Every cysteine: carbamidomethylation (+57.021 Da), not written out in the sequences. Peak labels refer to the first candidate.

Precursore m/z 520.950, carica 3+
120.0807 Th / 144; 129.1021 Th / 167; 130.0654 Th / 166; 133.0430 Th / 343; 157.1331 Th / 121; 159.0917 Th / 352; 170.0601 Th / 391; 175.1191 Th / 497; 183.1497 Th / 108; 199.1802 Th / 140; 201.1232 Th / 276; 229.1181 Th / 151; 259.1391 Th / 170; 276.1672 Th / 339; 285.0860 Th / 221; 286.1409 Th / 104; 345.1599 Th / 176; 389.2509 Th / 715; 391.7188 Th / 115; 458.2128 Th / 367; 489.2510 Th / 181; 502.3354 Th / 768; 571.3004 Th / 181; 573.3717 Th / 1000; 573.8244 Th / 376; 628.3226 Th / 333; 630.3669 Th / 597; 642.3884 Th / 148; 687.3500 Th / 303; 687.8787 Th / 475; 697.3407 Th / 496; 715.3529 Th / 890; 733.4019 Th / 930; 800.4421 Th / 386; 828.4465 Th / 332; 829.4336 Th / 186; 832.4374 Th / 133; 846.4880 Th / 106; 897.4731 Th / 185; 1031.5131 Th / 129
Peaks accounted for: 175.1191 [y(1)] | 276.1672 [y(2)] | 389.2509 [y(3)] | 502.3354 [y(4)] | 573.3717 [y(5)] | 573.8244 [y(10)(2+)] | 630.3669 [y(11)(2+)] | 687.8787 [y(12)(2+)] | 259.1391 [y(2)-NH3] | 201.1232 [internal-SL] | 229.1181 [internal-DL] | 286.1409 [internal-DLG] | 133.0430 [imm(C(cam))] | 159.0917 [imm(W)]
Suggested sequence: WDLGSLCRALLTR
Assignment confidence: confident
Alternative assignments: n/a
Modifications: only the fixed ones
Theoretical neutral mass: 1559.8242 Da
Matched intensity: 47%
Measured neutral mass: 1559.828 Da
Order taken from the database: G4-R8

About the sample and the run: Recorded for this sample: run type: standard. Precursors were fragmented using HCD. Material: synthetic peptides.